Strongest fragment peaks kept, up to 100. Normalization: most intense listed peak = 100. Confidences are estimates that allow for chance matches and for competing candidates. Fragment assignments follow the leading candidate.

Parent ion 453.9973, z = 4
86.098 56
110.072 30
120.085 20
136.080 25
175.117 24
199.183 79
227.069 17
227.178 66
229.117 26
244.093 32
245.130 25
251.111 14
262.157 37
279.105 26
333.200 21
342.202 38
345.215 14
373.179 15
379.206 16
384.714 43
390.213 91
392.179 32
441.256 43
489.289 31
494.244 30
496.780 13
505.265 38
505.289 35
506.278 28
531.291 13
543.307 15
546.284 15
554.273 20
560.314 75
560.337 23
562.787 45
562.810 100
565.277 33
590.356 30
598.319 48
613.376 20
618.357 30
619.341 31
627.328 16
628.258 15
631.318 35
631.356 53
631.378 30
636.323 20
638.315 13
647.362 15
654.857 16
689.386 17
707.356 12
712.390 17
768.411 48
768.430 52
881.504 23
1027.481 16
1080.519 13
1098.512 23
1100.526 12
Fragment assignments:
m/z 86.098: immonium L/I
m/z 110.072: immonium H
m/z 175.117: y_1
m/z 199.183: a_2
m/z 227.178: b_2
m/z 244.093: int. DQ
m/z 245.130: y_2-17
m/z 262.157: y_2
m/z 373.179: y_4-17
m/z 384.714: y_8^2
m/z 390.213: y_4
m/z 441.256: y_9^2
m/z 489.289: y_5
m/z 496.780: y_10-17^2
m/z 505.265: b_4
m/z 505.289: y_10^2
m/z 554.273: y_11-17^2
m/z 560.314: y_6
m/z 562.787: y_11^2
m/z 590.356: a_5
m/z 598.319: y_12^2
m/z 618.357: b_5
m/z 627.328: b_11^2
m/z 631.356: y_7
m/z 654.857: y_13^2
m/z 689.386: b_6
m/z 712.390: b_13^2
m/z 768.411: y_8
m/z 881.504: y_9
Peptide candidates:
1. LLYDLADQLHAAVGASR (99%)
Modified residues: none
Theoretical neutral mass: 1811.9530 Da
Mass error: +3.9 ppm
Precursor neutral mass: 1811.960 Da

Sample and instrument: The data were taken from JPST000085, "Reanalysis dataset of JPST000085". Species of origin: Homo sapiens. Sample conditions: strain: 585A1 induced pluripotent stem cell line; material: cells. The protease here was trypsin. The data come from TripleTOF 5600.